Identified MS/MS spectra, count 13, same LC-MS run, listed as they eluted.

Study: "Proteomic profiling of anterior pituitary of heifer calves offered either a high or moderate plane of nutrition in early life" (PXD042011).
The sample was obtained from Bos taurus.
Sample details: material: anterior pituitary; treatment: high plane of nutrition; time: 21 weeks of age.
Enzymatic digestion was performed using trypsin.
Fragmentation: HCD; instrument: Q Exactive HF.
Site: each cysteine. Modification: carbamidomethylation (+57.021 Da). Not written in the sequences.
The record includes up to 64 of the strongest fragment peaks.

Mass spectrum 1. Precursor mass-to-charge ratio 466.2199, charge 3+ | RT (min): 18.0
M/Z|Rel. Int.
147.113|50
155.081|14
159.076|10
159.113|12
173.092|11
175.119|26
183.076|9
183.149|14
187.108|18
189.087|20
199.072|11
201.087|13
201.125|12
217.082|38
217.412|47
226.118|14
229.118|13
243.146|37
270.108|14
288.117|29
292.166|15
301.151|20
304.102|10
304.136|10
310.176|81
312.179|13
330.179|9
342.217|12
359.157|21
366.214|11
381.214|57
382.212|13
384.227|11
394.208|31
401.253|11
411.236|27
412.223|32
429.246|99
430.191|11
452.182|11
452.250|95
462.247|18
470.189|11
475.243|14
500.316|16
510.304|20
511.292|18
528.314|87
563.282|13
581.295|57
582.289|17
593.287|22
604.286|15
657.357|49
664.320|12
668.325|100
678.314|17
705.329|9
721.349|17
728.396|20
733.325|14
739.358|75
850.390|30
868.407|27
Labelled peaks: 175.12 y1 +R, 312.18 y2 +H, 475.24 y3 +Y, 604.29 y4 +E, 733.33 y5 +E, 462.25 b4, 593.29 b5 +M, 664.32 b6 +A
Peptide call: RTFGMAEEYHR (confidence 90%)
Calculated monoisotopic mass: 1395.6354 Da
Mass error: +1.8 ppm
Share of listed intensity explained: 8%
Cleavages seen: 7 of 10
Species: Bos taurus
Measured neutral mass: 1395.638 Da

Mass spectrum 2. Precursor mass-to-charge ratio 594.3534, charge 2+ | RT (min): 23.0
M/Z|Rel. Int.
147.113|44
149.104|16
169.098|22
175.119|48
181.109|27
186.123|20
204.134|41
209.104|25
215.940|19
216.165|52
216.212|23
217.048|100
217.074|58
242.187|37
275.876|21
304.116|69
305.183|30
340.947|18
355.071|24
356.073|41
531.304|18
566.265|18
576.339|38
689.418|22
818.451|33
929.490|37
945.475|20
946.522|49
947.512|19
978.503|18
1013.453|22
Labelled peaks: 147.11 y1 +K, 204.13 y2 +G, 305.18 y3 +T, 576.34 y6 +GTL, 689.42 y7 +L, 818.45 y8 +E, 946.52 y9 +Q, 242.19 b2 +LK, 186.12 y2-H2O, 929.49 y9-NH3
Peptide call: LKQELGTLTGK (confidence 99%)
Calculated monoisotopic mass: 1186.6921 Da
Mass error: +0.1 ppm
Share of listed intensity explained: 34%
Cleavages seen: 7 of 10
Species: Bos taurus
Measured neutral mass: 1186.692 Da

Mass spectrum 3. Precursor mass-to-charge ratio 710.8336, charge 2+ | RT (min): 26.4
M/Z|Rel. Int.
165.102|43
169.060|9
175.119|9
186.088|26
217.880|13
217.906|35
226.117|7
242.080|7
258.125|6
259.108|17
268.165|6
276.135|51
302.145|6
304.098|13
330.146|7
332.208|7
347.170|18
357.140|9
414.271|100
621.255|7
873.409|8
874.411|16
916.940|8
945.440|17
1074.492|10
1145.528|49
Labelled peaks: 414.27 y4, 874.41 y8, 945.44 y9 +A, 1074.49 y10 +E, 1145.53 y11 +A, 276.14 b2 +FQ, 347.17 b3 +A, 258.13 b2-H2O, 259.11 b2-NH3, 330.15 b3-NH3, 268.17 internal-PGL
Peptide call: FQAEASEEDPGLK (confidence 90%)
Calculated monoisotopic mass: 1419.6518 Da
Mass error: +0.6 ppm
Share of listed intensity explained: 59%
Cleavages seen: 5 of 12
Species: Bos taurus
Measured neutral mass: 1419.653 Da

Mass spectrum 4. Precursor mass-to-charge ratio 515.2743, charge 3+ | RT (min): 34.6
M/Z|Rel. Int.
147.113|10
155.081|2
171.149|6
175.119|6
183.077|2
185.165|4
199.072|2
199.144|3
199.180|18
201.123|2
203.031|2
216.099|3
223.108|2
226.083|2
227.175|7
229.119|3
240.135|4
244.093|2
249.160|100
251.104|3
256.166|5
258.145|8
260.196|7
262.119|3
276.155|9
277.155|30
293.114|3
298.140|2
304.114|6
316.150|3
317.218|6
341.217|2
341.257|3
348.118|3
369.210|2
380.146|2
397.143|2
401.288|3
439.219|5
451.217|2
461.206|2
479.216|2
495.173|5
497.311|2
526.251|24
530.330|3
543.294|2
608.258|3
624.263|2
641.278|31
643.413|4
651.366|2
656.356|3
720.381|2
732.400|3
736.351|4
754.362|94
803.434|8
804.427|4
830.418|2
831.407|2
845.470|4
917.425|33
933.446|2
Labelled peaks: 175.12 y1 +R, 401.29 y3 +LL, 530.33 y4 +E, 643.41 y5 +L, 845.47 y7 +SD, 244.09 b2 +NE, 226.08 b2-H2O, 216.10 a2
Peptide call: NEAQQKSDLELLR (confidence 90%)
Calculated monoisotopic mass: 1542.8002 Da
Mass error: +0.6 ppm
Share of listed intensity explained: 5%
Cleavages seen: 6 of 12
Measured neutral mass: 1542.801 Da

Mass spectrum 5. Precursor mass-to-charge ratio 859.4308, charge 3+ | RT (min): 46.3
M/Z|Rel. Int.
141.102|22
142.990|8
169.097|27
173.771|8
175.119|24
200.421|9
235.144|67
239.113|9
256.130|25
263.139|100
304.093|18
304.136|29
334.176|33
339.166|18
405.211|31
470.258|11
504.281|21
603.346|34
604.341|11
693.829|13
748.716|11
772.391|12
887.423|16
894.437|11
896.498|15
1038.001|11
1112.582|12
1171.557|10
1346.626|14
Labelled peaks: 175.12 y1 +R, 405.21 y3 +TE, 504.28 y4 +V, 603.35 y5 +V, 896.50 y8 +GHV, 1112.58 y10 +SE, 887.42 y16++, 1038.00 y19++ +STL, 263.14 b2 +VY, 334.18 b3 +A, 235.14 a2, 141.10 internal-AP-CO, 169.10 internal-AP, 256.13 internal-PAS, 470.26 internal-PASTL
Peptide call: VYAPASTLGNQQYASEGHVVVTER (confidence 90%)
Calculated monoisotopic mass: 2575.2667 Da
Mass error: +1.5 ppm
Share of listed intensity explained: 71%
Cleavages seen: 10 of 23
Species: Bos taurus
Measured neutral mass: 2575.271 Da

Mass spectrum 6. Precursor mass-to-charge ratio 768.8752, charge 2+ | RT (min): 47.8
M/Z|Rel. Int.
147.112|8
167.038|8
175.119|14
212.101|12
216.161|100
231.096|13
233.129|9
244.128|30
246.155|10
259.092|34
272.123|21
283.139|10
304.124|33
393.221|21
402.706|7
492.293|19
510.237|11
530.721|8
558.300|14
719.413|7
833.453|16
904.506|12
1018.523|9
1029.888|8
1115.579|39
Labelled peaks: 175.12 y1 +R, 246.16 y2 +A, 393.22 y3 +F, 492.29 y4 +V, 719.41 y6 +QV, 833.45 y7 +N, 904.51 y8 +A, 1018.52 y9 +N, 1115.58 y10 +P, 558.30 y10++, 259.09 b2 +EE, 231.10 a2, 212.10 internal-PN, 283.14 internal-PNA
Peptide call: EEYPNANQVVFAR (confidence 99%)
Calculated monoisotopic mass: 1535.7369 Da
Mass error: -0.7 ppm
Share of listed intensity explained: 49%
Cleavages seen: 10 of 12
Species: Bos taurus
Measured neutral mass: 1535.736 Da

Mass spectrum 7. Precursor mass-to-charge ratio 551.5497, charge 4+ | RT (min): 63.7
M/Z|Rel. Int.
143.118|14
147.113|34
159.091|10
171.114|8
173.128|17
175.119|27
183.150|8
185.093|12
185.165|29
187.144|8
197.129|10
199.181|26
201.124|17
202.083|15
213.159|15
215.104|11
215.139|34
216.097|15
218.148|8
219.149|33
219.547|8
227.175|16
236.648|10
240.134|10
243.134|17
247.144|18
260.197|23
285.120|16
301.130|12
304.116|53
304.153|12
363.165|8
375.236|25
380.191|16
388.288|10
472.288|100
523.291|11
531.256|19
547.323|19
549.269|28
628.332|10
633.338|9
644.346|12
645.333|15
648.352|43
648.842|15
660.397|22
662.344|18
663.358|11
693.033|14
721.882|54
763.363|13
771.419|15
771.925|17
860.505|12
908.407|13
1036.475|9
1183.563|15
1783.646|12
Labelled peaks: 147.11 y1 +K, 260.20 y2 +L, 388.29 y3 +K, 648.35 y11++, 721.88 y12++ +F, 771.42 y13++ +V, 247.14 b2 +VF, 549.27 b5 +TNS, 662.34 b6 +L, 531.26 b5-H2O, 644.35 b6-H2O, 219.15 a2, 363.17 internal-FTN, 771.93 y13++ M+1
Peptide call: VFTNSLVFGTSDRVYEKLK (confidence 90%)
Calculated monoisotopic mass: 2202.1685 Da
Mass error: +0.6 ppm
Share of listed intensity explained: 30%
Cleavages seen: 8 of 18
Measured neutral mass: 2202.170 Da

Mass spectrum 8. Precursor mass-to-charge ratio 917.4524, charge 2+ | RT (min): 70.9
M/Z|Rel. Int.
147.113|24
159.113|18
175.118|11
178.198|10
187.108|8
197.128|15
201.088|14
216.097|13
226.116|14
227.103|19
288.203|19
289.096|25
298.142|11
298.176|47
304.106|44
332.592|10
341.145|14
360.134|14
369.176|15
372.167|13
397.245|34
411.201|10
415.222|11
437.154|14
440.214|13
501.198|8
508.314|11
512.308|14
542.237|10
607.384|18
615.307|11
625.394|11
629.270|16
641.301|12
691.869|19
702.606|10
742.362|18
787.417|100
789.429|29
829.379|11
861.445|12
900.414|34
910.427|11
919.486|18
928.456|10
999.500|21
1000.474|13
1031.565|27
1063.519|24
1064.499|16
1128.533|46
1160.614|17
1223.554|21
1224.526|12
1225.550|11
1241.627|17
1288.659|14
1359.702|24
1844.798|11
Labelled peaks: 175.12 y1 +R, 288.20 y2 +L, 789.43 y7, 1031.57 y9 +LE, 1160.61 y10 +E, 1288.66 y11 +Q, 1359.70 y12 +A, 187.11 b2 +SV, 159.11 a2
Peptide call: SVCQAQELETSLAELR (confidence 90%)
Calculated monoisotopic mass: 1832.8938 Da
Mass error: -2.0 ppm
Share of listed intensity explained: 15%
Cleavages seen: 8 of 15
Species: Bos taurus
Measured neutral mass: 1832.890 Da

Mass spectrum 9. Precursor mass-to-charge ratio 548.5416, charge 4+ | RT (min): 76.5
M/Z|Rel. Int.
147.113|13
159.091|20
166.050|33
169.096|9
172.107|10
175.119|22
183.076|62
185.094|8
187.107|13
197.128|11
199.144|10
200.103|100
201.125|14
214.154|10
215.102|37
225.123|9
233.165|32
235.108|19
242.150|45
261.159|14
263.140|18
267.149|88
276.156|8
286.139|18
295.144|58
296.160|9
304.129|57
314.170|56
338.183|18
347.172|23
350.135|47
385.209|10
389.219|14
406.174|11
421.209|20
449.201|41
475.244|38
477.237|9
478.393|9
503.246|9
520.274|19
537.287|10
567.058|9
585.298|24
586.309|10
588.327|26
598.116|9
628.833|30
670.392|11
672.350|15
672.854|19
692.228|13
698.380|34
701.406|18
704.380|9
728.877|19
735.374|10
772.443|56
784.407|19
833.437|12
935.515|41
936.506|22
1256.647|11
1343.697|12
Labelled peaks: 175.12 y1 +R, 338.18 y2 +Y, 475.24 y3 +H, 588.33 y4 +L, 701.41 y5 +L, 772.44 y6 +A, 1343.70 y11, 672.35 y11++, 728.88 y12++ +L, 200.10 b2 +AQ, 347.17 b3 +F, 735.37 b6 +FLQ, 935.52 b8 +LS, 1256.65 b11 +PSH, 628.83 b11++, 784.41 y13-NH3++, 183.08 b2-NH3, 172.11 a2, 385.21 internal-LSPS, 389.22 internal-FLQ, 672.85 y11++ M+1
Peptide call: AQFFLQLSPSHYALLHYR (confidence 99%)
Calculated monoisotopic mass: 2190.1374 Da
Mass error: -0.1 ppm
Share of listed intensity explained: 38%
Cleavages seen: 12 of 17
Species: Bos taurus
Measured neutral mass: 2190.137 Da

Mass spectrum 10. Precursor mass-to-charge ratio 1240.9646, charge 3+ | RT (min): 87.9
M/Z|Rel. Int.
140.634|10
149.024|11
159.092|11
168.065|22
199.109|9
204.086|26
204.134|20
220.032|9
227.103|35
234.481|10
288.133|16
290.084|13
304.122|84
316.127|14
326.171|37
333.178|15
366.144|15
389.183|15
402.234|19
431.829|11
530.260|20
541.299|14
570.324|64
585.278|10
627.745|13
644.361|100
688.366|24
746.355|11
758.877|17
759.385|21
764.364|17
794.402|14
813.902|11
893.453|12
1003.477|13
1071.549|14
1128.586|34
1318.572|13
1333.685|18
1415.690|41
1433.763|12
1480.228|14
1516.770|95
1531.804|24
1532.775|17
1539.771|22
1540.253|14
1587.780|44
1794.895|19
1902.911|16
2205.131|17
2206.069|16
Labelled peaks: 204.13 y2 +GK, 333.18 y3 +E, 644.36 y6 +PTL, 759.39 y7 +D, 1071.55 y10 +PSK, 1128.59 y11 +G, 1516.77 y14 +PYQ, 758.88 y14++, 1587.78 y15 +A, 794.40 y15++, 1902.91 y18 +ESV, 530.26 b5, 764.36 b7 +SF, 1333.69 b13, 1531.80 b15 +VV, 2205.13 b21, 746.36 b7-H2O, 199.11 internal-PT, 227.10 internal-PE, 288.13 internal-TW, 316.13 internal-WE, 326.17 internal-PEV, 389.18 internal-PYQ, 541.30 internal-PSSAVV, 688.37 internal-PEVSFK, 159.09 immonium W
Peptide call: GFPEVSFKPSSAVVVTWESVAPYQGPSKDPTLEGK (confidence 90%)
Calculated monoisotopic mass: 3719.8723 Da
Mass error: -0.1 ppm
Share of listed intensity explained: 56%
Cleavages seen: 13 of 34
Species: Bos taurus
Measured neutral mass: 3719.872 Da

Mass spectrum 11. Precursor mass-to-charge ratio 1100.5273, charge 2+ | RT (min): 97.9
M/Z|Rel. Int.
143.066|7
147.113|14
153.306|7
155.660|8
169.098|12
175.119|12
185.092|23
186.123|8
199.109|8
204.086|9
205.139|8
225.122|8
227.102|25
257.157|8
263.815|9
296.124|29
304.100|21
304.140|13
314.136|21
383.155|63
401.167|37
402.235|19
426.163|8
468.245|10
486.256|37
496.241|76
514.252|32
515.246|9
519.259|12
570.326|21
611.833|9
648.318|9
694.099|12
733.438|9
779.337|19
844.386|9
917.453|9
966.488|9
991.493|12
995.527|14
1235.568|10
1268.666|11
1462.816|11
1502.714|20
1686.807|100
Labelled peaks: 147.11 y1 +K, 519.26 y4 +WEG, 779.34 y6 +ME, 991.49 y8 +IV, 1235.57 y10 +ED, 1502.71 y13 +PAV, 1686.81 y15 +PS, 185.09 b2 +SP, 314.14 b3 +E, 401.17 b4 +S, 514.25 b5 +L, 186.12 y2-H2O, 296.12 b3-H2O, 383.16 b4-H2O, 496.24 b5-H2O, 486.26 a5, 169.10 internal-PA, 199.11 internal-PE-CO, 227.10 internal-PE
Peptide call: SPESLPSPAVEDIVMEWEGK (confidence 99%)
Calculated monoisotopic mass: 2199.0406 Da
Mass error: -0.2 ppm
Share of listed intensity explained: 67%
Cleavages seen: 10 of 19
Species: Bos taurus
Measured neutral mass: 2199.040 Da

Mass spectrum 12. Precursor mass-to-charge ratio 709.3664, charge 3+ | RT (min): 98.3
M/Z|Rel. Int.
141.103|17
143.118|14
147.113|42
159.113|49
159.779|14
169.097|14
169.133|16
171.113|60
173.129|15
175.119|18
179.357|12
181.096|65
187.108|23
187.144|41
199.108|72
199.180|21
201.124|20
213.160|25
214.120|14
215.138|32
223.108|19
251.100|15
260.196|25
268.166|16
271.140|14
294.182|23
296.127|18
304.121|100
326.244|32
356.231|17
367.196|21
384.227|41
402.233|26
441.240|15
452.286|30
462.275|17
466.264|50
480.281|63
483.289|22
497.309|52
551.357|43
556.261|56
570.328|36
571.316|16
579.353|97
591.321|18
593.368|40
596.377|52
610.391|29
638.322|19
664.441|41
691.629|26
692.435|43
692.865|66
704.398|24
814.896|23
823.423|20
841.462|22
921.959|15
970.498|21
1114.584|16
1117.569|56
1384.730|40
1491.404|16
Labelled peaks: 147.11 y1 +K, 260.20 y2 +L, 462.28 y4 +AM, 591.32 y5 +E, 704.40 y6 +I, 841.46 y7 +H, 970.50 y8 +E, 1117.57 y9 +F, 1384.73 y12 +PGI, 692.87 y12++, 814.90 y14++ +ED, 921.96 y16++ +TI, 187.11 b2 +VS, 169.10 b2-H2O, 367.20 b4-H2O, 480.28 b5-H2O, 159.11 a2, 268.17 internal-PGI, 556.26 internal-PTIED
Peptide call: VSPTIEDPGIFEHIEAMLK (confidence 99%)
Calculated monoisotopic mass: 2125.0765 Da
Mass error: +0.4 ppm
Share of listed intensity explained: 30%
Cleavages seen: 12 of 18
Species: Bos taurus
Measured neutral mass: 2125.077 Da

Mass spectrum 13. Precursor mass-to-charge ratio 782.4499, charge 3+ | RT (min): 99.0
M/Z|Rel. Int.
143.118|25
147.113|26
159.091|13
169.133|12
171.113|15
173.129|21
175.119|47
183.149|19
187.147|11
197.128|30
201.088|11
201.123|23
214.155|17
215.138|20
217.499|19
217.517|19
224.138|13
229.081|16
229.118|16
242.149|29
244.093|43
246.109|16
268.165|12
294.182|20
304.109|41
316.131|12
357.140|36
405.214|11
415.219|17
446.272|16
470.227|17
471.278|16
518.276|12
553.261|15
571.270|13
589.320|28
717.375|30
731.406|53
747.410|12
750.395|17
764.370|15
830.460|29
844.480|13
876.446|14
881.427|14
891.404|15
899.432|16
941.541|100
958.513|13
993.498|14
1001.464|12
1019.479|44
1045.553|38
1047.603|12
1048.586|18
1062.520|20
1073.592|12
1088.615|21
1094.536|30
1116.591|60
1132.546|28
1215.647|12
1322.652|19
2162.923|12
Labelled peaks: 175.12 y1 +R, 446.27 y4 +ASL, 731.41 y7 +GLD, 844.48 y8 +L, 941.54 y9 +P, 471.28 y9++, 1088.62 y10 +F, 171.11 b2 +GL, 268.17 b3 +P, 143.12 a2, 242.15 internal-GAL
Peptide call: GLPSQLLVHGALAFPLGLDASLR (confidence 90%)
Calculated monoisotopic mass: 2344.3267 Da
Mass error: +0.5 ppm
Share of listed intensity explained: 24%
Cleavages seen: 8 of 22
Species: Bos taurus
Measured neutral mass: 2344.328 Da